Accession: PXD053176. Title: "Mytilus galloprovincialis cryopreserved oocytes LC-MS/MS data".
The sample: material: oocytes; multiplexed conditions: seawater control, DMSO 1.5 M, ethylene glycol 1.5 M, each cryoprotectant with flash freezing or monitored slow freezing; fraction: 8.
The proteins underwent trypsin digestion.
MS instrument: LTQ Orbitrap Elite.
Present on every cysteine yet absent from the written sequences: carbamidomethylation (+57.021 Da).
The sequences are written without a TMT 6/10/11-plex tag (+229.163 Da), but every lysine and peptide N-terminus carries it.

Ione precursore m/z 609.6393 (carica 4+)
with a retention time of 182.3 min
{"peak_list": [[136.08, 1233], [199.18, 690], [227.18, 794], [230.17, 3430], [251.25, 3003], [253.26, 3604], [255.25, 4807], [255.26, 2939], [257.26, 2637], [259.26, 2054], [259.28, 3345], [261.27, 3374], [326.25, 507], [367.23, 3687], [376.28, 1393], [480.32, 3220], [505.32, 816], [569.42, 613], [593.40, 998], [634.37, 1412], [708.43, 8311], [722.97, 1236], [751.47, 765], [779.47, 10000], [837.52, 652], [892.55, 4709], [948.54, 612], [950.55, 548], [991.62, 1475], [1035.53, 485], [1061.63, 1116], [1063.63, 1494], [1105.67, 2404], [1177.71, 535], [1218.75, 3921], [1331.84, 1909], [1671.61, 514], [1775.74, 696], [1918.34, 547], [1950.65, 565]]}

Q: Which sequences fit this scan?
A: {"HLLDALVLLINKEEK": "secure"}

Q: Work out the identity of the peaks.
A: 376.28 y1 +K; 505.32 y2 +E; 634.37 y3 +E; 1105.67 y5 +NK; 1218.75 y6 +I; 1331.84 y7 +L; 367.23 b1 +H; 480.32 b2 +L; 593.40 b3 +L; 708.43 b4 +D; 779.47 b5 +A; 892.55 b6 +L; 991.62 b7 +V; 722.97 b11(2+); 751.47 a5; 199.18 int LL-28; 227.18 int LL; 326.25 int LVL; 230.17 cleaved tag

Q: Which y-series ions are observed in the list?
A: y1, y2, y3, y5, y6 and y7.

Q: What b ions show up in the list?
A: b1, b2, b3, b4, b5, b6, b7 and b11.